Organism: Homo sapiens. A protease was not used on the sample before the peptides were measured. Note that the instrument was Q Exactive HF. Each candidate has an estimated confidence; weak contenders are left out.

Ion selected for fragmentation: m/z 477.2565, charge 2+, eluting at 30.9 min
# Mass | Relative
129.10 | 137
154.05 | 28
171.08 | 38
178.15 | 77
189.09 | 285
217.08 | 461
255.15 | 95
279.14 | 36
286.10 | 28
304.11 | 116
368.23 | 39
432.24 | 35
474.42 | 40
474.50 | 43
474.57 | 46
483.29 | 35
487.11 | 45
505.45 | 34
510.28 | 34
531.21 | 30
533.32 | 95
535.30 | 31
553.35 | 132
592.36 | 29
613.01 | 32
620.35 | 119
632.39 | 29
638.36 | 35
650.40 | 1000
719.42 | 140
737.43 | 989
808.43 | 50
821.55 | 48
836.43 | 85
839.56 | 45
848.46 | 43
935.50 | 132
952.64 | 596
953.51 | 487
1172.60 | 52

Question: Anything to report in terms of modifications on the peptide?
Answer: No, none to report.

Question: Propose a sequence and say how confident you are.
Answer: SESPGKLHV
Match confidence: firm

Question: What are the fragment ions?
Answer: 255.15 -> y2; 368.23 -> y3; 553.35 -> y5; 650.40 -> y6; 737.43 -> y7; 217.08 -> b2; 304.11 -> b3; 836.43 -> b8; 719.42 -> y7-H2O; 848.46 -> y8-H2O; 286.10 -> b3-H2O; 189.09 -> a2; 808.43 -> a8; 953.51 -> parent; 533.32 -> int PGKLH

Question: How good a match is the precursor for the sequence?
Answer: The theoretical m/z is 477.2562, which gives an error of +0.7 ppm.

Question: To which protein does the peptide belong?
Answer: Endoribonuclease Dicer (DICER1, Q9UPY3), residues 1158 to 1166.